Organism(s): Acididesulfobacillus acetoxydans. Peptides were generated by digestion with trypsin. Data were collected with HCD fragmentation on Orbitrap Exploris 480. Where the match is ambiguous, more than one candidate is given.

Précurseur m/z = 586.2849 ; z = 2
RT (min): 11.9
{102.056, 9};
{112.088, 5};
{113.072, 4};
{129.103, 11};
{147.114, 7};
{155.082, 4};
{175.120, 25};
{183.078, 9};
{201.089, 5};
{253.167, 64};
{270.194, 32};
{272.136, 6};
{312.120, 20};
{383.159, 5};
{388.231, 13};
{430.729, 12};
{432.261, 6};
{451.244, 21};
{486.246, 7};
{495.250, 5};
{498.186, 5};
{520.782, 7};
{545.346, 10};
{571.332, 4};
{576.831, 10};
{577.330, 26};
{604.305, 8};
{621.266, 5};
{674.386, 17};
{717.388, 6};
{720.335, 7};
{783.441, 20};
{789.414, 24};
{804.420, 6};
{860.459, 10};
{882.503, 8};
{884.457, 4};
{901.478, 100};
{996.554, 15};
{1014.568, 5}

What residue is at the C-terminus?
Lysine, symbol K.

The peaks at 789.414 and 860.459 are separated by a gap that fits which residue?
Here the gap is 71.045, a match for alanine (A) with its residue mass of 71.037.

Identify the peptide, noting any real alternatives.
#1 [Gln->pyro-Glu]-QAEADELREK (confidence 99%)

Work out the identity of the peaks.
147.114 = y1; 432.261 = y3; 545.346 = y4; 674.386 = y5; 789.414 = y6; 860.459 = y7; 430.729 = y7++; 495.250 = y8++; 183.078 = b2; 312.120 = b3; 383.159 = b4; 498.186 = b5; 129.103 = y1-H2O; 486.246 = y8-H2O++; 155.082 = a2; 102.056 = E immonium; 112.088 = R-NH3 immonium
Probable co-eluting peptide: LRPSLSEVNR (2+, m/z 585.84): 175.120 = y1; 270.194 = b2; 388.231 = y3; 604.305 = y5; 717.388 = y6; 783.441 = b7; 804.420 = y7; 901.478 = y8; 996.554 = b9